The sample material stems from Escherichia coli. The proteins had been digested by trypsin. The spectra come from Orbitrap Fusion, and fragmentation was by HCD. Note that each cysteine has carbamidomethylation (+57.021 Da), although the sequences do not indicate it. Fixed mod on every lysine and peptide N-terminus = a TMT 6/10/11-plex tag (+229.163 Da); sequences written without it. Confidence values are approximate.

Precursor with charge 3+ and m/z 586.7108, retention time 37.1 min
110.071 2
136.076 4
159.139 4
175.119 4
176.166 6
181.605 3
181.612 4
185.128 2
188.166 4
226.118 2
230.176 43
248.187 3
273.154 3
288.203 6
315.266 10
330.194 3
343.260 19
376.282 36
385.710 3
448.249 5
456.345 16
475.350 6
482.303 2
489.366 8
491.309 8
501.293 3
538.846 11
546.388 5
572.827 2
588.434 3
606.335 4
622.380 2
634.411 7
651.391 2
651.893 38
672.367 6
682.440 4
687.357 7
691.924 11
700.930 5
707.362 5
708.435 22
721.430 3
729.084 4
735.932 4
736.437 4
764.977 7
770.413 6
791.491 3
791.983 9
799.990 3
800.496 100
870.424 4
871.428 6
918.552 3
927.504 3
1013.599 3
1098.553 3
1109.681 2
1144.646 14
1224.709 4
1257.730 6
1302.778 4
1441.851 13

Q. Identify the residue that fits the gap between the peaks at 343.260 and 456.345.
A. It works out to 113.085, which fits leucine or isoleucine (L/I) (residue mass 113.084).

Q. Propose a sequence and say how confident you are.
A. ILPELKDDK [firm]

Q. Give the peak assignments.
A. y1 376.282, y2 491.309, y3 606.335, y4^2 482.303, y5^2 538.846, y7 1302.778, y7^2 651.893, y8^2 708.435, b1 343.260, b2 456.345, b4 682.440, b7^2 634.411, b8^2 691.924, a1 315.266, internal PELKDD 927.504

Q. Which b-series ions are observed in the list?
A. b1, b2, b4, b7 and b8.

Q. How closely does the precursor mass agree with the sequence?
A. The theoretical value, m/z 586.7042, yields a relative error of +11.3 ppm.